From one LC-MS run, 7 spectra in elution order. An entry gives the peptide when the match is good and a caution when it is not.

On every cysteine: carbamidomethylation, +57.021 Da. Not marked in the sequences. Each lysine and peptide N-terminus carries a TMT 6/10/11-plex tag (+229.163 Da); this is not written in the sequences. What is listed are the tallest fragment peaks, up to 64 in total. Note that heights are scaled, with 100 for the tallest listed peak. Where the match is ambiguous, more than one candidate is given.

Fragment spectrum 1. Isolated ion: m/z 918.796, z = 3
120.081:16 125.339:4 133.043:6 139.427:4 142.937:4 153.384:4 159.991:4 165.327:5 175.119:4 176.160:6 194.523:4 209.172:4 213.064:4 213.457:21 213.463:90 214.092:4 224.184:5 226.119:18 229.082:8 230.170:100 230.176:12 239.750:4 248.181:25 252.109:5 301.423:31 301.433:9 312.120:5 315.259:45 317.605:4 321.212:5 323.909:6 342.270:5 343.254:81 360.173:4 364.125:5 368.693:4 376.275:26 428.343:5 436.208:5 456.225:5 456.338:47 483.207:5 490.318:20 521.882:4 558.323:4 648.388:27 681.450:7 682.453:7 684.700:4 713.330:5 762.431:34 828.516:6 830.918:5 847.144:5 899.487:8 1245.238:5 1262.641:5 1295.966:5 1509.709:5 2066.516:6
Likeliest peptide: IIPQFM(+15.99)CQGGDFTNHNGTGGK with an M+1 precursor [0.80]; alternatively IIPQFM(+15.99)CQGGDFTN(+0.98)HNGTGGK [0.10]
The extra dalton could be deamidation or an isotope peak.
Explained peaks, assuming the first:
| m/z | ion |
|---|---|
| 376.275 | y1 |
| 490.318 | y3 |
| 648.388 | y5 |
| 762.431 | y6 |
| 899.487 | y7 |
| 343.254 | b1 |
| 456.338 | b2 |
| 681.450 | b4 |
| 828.516 | b5 |
| 315.259 | a1 |
| 428.343 | a2 |
| 120.081 | immonium F |
| 133.043 | immonium C(cam) |
| 230.170 | whole tag |
| 682.453 | b4 iso1 |

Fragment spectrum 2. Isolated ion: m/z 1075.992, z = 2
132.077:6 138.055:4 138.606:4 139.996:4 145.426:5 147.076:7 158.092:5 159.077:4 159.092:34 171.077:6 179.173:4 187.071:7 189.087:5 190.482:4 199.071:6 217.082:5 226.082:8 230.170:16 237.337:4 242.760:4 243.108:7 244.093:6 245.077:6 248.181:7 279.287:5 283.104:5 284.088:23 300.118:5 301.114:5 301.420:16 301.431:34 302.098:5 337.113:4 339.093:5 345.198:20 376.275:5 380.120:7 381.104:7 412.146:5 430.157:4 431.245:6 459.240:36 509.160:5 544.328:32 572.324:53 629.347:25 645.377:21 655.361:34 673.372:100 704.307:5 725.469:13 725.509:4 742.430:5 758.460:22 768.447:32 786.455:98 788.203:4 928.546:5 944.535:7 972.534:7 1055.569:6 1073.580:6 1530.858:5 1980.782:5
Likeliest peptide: DNLTLWTSENQGDEGDAG [0.90]
Share of listed intensity explained: 73%
Peptide ends: one end was not made by the enzyme
Explained peaks:
| m/z | ion |
|---|---|
| 147.076 | y2 |
| 345.198 | b1 |
| 459.240 | b2 |
| 572.324 | b3 |
| 673.372 | b4 |
| 786.455 | b5 |
| 972.534 | b6 |
| 1073.580 | b7 |
| 244.093 | y3-18 |
| 301.114 | y4-18 |
| 430.157 | y5-18 |
| 655.361 | b4-18 |
| 768.447 | b5-18 |
| 1055.569 | b7-18 |
| 431.245 | a2 |
| 544.328 | a3 |
| 645.377 | a4 |
| 758.460 | a5 |
| 944.535 | a6 |
| 159.077 | int EG-28 |
| 171.077 | int TS-18 |
| 187.071 | int EG |
| 189.087 | int TS |
| 199.071 | int SE-18 |
| 217.082 | int SE |
| 243.108 | int NQ |
| 245.077 | int DE |
| 284.088 | int GDE-18 |
| 302.098 | int GDE |
| 159.092 | immonium W |
| 230.170 | whole tag |

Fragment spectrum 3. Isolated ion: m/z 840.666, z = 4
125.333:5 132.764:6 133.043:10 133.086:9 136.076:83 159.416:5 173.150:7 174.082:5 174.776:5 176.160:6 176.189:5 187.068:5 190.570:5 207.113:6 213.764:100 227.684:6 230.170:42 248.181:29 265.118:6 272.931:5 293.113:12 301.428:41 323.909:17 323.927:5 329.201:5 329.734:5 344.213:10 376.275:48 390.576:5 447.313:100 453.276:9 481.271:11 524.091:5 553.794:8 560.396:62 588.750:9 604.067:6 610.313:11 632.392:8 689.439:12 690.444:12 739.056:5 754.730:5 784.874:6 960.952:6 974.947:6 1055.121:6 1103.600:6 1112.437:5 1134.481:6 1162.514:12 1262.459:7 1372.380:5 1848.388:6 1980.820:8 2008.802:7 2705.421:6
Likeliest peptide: NHEQLEGNERYEGYCVDLAYEIAK with an M+1 precursor [0.50]; alternatively NHEQLEGN(+0.98)ERYEGYCVDLAYEIAK [0.30]; alternatively NHEQ(+0.98)LEGNERYEGYCVDLAYEIAK [0.10]
The extra dalton could be deamidation or an isotope peak.
Explained peaks, assuming the first:
| m/z | ion |
|---|---|
| 376.275 | y1 |
| 447.313 | y2 |
| 560.396 | y3 |
| 689.439 | y4 |
| 344.213 | b1 |
| 481.271 | b2 |
| 610.313 | b3 |
| 974.947 | b14^2 |
| 453.276 | a2 |
| 265.118 | int YE-28 |
| 293.113 | int YE |
| 133.043 | immonium C(cam) |
| 136.076 | immonium Y |
| 230.170 | whole tag |
| 690.444 | y4 iso1 |

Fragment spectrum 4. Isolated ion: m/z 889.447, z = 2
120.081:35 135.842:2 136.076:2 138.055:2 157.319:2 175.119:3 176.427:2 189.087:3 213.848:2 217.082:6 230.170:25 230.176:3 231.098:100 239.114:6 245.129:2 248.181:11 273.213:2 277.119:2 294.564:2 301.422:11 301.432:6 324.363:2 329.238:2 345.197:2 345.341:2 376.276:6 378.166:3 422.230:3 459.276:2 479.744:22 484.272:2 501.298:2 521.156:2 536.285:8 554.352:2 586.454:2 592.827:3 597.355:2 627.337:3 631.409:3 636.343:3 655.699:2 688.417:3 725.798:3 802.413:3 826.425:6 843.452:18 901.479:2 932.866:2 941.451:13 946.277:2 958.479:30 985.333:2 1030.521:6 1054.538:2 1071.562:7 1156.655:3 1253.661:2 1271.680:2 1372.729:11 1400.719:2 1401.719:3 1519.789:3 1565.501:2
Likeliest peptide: DRINDDLISEFPD [0.99]
Share of listed intensity explained: 74%
Peptide ends: one end was not made by the enzyme
Explained peaks:
| m/z | ion |
|---|---|
| 231.098 | y2 |
| 378.166 | y3 |
| 345.197 | b1 |
| 501.298 | b2 |
| 843.452 | b5 |
| 958.479 | b6 |
| 479.744 | b6^2 |
| 1071.562 | b7 |
| 536.285 | b7^2 |
| 592.827 | b8^2 |
| 1271.680 | b9 |
| 636.343 | b9^2 |
| 1400.719 | b10 |
| 484.272 | b2-17 |
| 597.355 | b3-17 |
| 826.425 | b5-17 |
| 941.451 | b6-17 |
| 1054.538 | b7-17 |
| 1253.661 | b9-18 |
| 627.337 | b9-18^2 |
| 1372.729 | a10 |
| 189.087 | int SE-28 |
| 217.082 | int SE |
| 245.129 | int FP |
| 277.119 | int EF |
| 120.081 | immonium F |
| 230.170 | whole tag |
| 1401.719 | b10 iso1 |

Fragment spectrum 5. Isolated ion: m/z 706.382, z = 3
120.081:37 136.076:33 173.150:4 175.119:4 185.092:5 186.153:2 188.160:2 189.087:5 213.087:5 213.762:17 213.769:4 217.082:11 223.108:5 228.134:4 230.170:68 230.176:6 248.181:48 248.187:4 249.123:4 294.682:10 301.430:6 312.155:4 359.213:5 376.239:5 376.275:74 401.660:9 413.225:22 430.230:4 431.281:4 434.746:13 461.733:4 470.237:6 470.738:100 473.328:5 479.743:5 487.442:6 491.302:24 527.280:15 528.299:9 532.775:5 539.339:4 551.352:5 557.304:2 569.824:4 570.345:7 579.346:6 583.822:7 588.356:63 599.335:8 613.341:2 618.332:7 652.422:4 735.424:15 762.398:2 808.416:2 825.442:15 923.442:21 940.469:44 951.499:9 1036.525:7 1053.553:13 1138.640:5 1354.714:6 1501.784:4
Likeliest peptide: D(-18.01)RINDDLISEFPDK [0.75]; alternatively DRIND(-18.01)DLISEFPDK [0.10]
The doubt is over which residue is modified.
Explained peaks, assuming the first:
| m/z | ion |
|---|---|
| 376.275 | y1 |
| 491.302 | y2 |
| 588.356 | y3 |
| 294.682 | y3^2 |
| 735.424 | y4 |
| 951.499 | y6 |
| 825.442 | b5 |
| 413.225 | b5^2 |
| 940.469 | b6 |
| 470.738 | b6^2 |
| 1053.553 | b7 |
| 527.280 | b7^2 |
| 583.822 | b8^2 |
| 570.345 | y3-18 |
| 359.213 | y4-18^2 |
| 579.346 | b3-17 |
| 808.416 | b5-17 |
| 923.442 | b6-17 |
| 461.733 | b6-18^2 |
| 1036.525 | b7-17 |
| 618.332 | b9-18^2 |
| 185.092 | int PD-28 |
| 189.087 | int SE-28 |
| 213.087 | int PD |
| 217.082 | int SE |
| 228.134 | int IN |
| 120.081 | immonium F |
| 230.170 | whole tag |

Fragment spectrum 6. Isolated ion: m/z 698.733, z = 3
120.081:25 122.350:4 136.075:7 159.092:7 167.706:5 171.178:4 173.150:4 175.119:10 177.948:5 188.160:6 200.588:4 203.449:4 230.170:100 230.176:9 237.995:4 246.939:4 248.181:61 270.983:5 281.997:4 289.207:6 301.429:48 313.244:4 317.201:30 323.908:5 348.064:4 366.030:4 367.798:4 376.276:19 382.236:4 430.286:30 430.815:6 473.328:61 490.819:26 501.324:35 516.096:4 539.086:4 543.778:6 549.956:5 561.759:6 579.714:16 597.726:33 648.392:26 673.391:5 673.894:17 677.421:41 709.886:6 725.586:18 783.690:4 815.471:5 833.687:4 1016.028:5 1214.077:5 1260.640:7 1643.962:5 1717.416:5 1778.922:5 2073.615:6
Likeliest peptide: SIAFPSIGSGRN(+0.98)GFPK [0.80]
Explained peaks:
| m/z | ion |
|---|---|
| 376.276 | y1 |
| 473.328 | y2 |
| 677.421 | y4 |
| 317.201 | b1 |
| 430.286 | b2 |
| 501.324 | b3 |
| 648.392 | b4 |
| 289.207 | a1 |
| 120.081 | immonium F |
| 230.170 | whole tag |

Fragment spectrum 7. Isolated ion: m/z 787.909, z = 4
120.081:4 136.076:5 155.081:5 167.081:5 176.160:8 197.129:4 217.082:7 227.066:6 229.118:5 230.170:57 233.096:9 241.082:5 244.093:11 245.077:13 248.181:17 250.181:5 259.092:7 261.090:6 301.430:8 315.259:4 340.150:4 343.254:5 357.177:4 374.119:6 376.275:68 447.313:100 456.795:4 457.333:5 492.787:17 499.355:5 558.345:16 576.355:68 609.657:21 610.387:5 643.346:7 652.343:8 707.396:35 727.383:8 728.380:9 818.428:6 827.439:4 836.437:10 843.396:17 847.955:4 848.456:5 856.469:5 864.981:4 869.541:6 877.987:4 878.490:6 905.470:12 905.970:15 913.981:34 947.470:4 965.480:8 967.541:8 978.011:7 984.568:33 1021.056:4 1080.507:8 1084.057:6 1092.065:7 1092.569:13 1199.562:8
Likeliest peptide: LRQLEDERNSLQDQLDEEMEAK with an M+1 precursor [0.99]
Share of listed intensity explained: 85%
Explained peaks:
| m/z | ion |
|---|---|
| 376.275 | y1 |
| 447.313 | y2 |
| 576.355 | y3 |
| 707.396 | y4 |
| 836.437 | y5 |
| 965.480 | y6 |
| 1080.507 | y7 |
| 343.254 | b1 |
| 499.355 | b2 |
| 250.181 | b2^2 |
| 869.541 | b5 |
| 984.568 | b6 |
| 492.787 | b6^2 |
| 856.469 | b12^2 |
| 913.981 | b13^2 |
| 609.657 | b13^3 |
| 978.011 | b14^2 |
| 652.343 | b14^3 |
| 1092.065 | b16^2 |
| 728.380 | b16^3 |
| 558.345 | y3-18 |
| 818.428 | y5-18 |
| 947.470 | y6-18 |
| 610.387 | b3-17 |
| 967.541 | b6-17 |
| 727.383 | b10-17^2 |
| 847.955 | b12-17^2 |
| 905.470 | b13-17^2 |
| 315.259 | a1 |
| 217.082 | int ED-28 |
| 227.066 | int ED-18 |
| 229.118 | int LD |
| 233.096 | int EM-28 |
| 241.082 | int EE-18 |
| 244.093 | int QD |
| 245.077 | int ED |
| 259.092 | int EE |
| 261.090 | int EM |
| 357.177 | int LQD |
| 374.119 | int EDE |
| 230.170 | whole tag |
| 848.456 | b12-17^2 iso1 |
| 905.970 | b13-17^2 iso1 |
| 1092.569 | b16^2 iso1 |

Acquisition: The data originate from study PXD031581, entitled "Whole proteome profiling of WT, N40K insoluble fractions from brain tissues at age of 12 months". This one is from Mus musculus. Hippocampus extracted with RIPA; insoluble pellet in 8 M urea/2% SDS, in-gel digestion, TMT labeling, basic pH RP-HPLC into 80 fractions, 2.5 h C18 nanoLC gradient, Q Exactive HF data-dependent MS/MS. Sample conditions: run type: fraction series; material: hippocampus; time: 12 months of age; extract: RIPA-insoluble fraction (8 M urea, 2% SDS); tmt mix: wild type and N40K transgenic; fraction: 30. Proteins were proteolysed with trypsin. Acquisition: HCD on Q Exactive HF.